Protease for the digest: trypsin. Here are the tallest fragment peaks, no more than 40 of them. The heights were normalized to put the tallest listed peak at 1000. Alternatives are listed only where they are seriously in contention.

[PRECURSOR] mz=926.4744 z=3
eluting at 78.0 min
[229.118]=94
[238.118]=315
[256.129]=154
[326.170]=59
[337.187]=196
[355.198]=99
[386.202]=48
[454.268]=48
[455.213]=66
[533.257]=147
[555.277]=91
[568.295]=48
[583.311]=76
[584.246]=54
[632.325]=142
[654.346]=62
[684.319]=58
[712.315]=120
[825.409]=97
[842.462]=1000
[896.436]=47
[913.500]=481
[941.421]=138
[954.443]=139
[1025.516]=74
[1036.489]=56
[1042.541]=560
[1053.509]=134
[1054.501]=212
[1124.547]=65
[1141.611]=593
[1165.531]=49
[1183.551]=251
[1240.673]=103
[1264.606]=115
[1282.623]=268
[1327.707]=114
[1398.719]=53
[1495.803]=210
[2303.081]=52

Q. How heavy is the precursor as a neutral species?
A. In daltons, 2776.401, from (m/z − 1.00728) × 3.

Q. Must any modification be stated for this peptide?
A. No reportable modification.

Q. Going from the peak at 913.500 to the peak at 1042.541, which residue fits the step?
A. Difference 129.041, in line with glutamate (E) (residue mass 129.043).

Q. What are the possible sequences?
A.
#1 SAAPEVEEQIEVPASVVEAPIVEEQK	0.98

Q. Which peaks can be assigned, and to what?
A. 842.46 y7+; 1141.61 y10+; 1042.54 y9+; 913.50 y8+; 238.12 PAS-H2O internal; 1282.62 b12+; 1183.55 b11+; 1054.50 b10+; 1495.80 y14+; 256.13 PAS internal; 533.26 y4+; 632.33 y5+; 941.42 b9+; 712.32 PEVEEQ internal; 1264.61 b12-H2O+; 1327.71 y12+; 1240.67 y11+; 355.20 VPAS internal; 229.12 EV internal; 555.28 b6+; 583.31 PASVVE internal; 1025.52 y9-NH3+; 455.21 PEVE internal; 326.17 PEV internal; 684.32 b7+; 1036.49 b10-H2O+; 1165.53 b11-H2O+; 386.20 y3-H2O+; 454.27 PASVV internal; 568.30 PIVEE internal

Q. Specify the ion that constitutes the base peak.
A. You are looking at y7+ at m/z 842.462, which corresponds to the last 7 residues (PIVEEQK), charge 1+.

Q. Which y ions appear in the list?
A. y4, y5, y7, y8, y9, y10, y11, y12 and y14.